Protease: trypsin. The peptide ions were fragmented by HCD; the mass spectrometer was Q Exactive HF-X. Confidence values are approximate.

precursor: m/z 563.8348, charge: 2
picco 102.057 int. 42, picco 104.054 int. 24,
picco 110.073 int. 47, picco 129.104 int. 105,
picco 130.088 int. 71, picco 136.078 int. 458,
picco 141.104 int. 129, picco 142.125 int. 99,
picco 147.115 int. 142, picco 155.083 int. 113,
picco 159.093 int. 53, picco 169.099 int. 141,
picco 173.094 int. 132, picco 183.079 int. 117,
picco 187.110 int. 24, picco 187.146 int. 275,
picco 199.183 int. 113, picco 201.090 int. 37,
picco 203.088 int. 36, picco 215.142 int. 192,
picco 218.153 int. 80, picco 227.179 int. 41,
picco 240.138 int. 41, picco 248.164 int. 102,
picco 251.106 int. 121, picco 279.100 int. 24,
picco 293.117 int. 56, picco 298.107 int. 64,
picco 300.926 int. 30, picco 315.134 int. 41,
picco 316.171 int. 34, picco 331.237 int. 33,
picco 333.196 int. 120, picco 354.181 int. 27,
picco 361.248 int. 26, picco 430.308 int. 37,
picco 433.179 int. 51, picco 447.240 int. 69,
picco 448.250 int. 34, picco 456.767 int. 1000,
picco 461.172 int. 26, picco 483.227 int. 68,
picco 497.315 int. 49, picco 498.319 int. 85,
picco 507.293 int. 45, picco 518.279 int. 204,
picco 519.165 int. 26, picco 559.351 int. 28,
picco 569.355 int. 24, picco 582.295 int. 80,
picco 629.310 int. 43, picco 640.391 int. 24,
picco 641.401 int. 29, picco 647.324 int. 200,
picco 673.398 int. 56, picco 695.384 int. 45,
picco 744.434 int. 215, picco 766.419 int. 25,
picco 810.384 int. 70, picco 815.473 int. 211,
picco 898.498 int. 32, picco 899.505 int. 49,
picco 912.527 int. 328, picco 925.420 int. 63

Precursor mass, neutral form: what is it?
Mass (neutral) 1125.655 Da, computed as (m/z − 1.00728) × 2.

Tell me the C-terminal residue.
Lysine, symbol K.

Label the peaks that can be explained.
147.12 → y1
218.15 → y2
331.24 → y3
430.31 → y4
559.35 → y5
673.40 → y6
744.43 → y7
815.47 → y8
912.53 → y9
456.77 → y9²⁺
507.29 → y10²⁺
215.14 → b2
129.10 → y1-H2O
130.09 → y1-NH3
448.25 → y9-NH3²⁺
187.15 → a2
141.10 → int. PA-CO
169.10 → int. PA
240.14 → int. PAA
315.13 → int. ANE
354.18 → int. PAAN
483.23 → int. PAANE
582.30 → int. PAANEV
102.06 → imm(E)

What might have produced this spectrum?
ITPAANEVIAK
Chance of being right: 0.99
Probable co-eluting peptide: EADYEANWK, 2+, precursor 563.25. Ions: b2 201.09, y2 333.20, y3 447.24, y4 518.28, y5 647.32, y6 810.38, y7 925.42